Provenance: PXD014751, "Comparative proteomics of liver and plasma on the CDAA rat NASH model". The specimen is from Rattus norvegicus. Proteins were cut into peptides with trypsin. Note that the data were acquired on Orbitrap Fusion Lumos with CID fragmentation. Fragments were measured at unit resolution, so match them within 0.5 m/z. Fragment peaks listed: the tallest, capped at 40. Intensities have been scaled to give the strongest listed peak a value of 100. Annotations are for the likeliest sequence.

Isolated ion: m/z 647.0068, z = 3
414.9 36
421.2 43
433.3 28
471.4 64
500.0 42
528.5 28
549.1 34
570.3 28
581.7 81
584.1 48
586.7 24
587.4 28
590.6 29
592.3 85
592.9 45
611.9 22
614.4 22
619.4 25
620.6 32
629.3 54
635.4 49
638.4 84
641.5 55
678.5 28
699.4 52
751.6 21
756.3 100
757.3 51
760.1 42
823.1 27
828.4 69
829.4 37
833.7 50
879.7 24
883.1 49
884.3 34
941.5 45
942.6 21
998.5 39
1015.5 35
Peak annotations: y3 (421.2); y6 (756.3); y8 (998.5); y8++ (500.0); b3 (570.3); b5 (828.4); b6 (941.5); b7++ (528.5); b8++ (592.3); b10++ (678.5); b11++ (760.1); b12++ (833.7); b13++ (883.1); b9-H2O++ or y10-H2O++ (611.9); y10++ or b9++ (620.6); b4 or y5 (699.4); y6 isotope (757.3); b5 isotope (829.4); b6 isotope (942.6)
Rank 1: [+229.1629]-QVLEELNQGDYFVR
P(correct): 99%
Mods: a TMT 6/10/11-plex tag on the N-terminus
Elemental formula: C84[13C]4H136N21[15N]O27
Calculated monoisotopic mass: 1938.0050 Da
Error: -3.3 ppm
Cleavages seen: 9 of 13
Precursor neutral mass: 1937.999 Da
Order not fixed by the main ion series: Q1-L3, G9-D10